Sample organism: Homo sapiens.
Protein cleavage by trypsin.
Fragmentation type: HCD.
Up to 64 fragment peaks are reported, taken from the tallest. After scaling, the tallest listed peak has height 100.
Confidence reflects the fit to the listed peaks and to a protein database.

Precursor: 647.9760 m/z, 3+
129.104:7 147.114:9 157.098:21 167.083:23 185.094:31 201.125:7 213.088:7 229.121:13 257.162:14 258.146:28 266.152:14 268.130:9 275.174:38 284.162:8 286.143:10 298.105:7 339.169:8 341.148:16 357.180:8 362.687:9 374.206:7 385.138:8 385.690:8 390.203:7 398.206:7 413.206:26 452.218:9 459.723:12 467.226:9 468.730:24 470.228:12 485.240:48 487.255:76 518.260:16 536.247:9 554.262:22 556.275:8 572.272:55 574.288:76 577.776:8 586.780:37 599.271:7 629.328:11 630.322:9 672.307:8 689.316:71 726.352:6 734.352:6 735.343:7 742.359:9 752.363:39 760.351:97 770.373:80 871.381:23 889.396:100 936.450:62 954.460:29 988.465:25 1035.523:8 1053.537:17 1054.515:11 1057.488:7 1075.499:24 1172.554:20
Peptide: SPTAQSPTPSVEADSPDQK, favoured, 80%; PSTAQSPTPSVEADSPDQK, outside chance, 15%
Observed mass: 1940.906 Da
What each peak is for the first candidate:
y8	889.396
y7	760.351
b8	770.373
y4	487.255
y5	574.288
y6	689.316
b10-H2O	936.450
b6	572.272
b5	485.240
b8-H2O	752.363
y2	275.174
y11^2+	586.780
b2	185.094
b10	954.460
a3	258.146
int. PSVE	413.206
y9	988.465
y10	1075.499
b2-H2O	167.083
y8-H2O	871.381
b6-H2O	554.262
a2	157.098
y11	1172.554
b11	1053.537
int. PDQ	341.148
y2-H2O	257.162
int. PSV-H2O	266.152
int. VE	229.121
y4-NH3	470.228
b3	286.143
b5-H2O	467.226
b3-H2O	268.130
y1	147.114
b11-H2O	1035.523
int. PSV	284.162
b4	357.180
y5-H2O	556.275
y11-H2O^2+	577.776
b4-H2O	339.169
int. PTAQ	398.206
y3	390.203
int. VE-CO	201.125
y1-H2O	129.104
int. PD	213.088
int. PSVEAD	599.271
y10-H2O	1057.488